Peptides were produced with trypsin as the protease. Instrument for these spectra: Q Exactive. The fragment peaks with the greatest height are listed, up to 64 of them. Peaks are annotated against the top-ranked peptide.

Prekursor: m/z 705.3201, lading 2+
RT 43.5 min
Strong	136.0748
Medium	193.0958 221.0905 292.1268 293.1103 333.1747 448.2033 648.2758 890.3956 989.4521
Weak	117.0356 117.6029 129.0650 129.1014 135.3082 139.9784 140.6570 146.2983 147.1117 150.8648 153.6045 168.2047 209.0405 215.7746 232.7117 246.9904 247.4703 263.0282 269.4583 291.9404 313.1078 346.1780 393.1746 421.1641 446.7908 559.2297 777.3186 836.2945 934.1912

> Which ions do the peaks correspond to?
147.11 = y1, 333.17 = y3, 448.20 = y4, 648.28 = y6, 777.32 = y7, 890.40 = y8, 129.07 = b2, 292.13 = b3, 421.16 = b4, 129.10 = y1-H2O, 559.23 = y5-H2O, 393.17 = a4, 193.10 = internal-GY-CO, 221.09 = internal-GY, 293.11 = internal-YE, 136.07 = immonium Y

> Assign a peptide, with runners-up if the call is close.
  AGYEVLEAEN(+0.98)GEK: 99%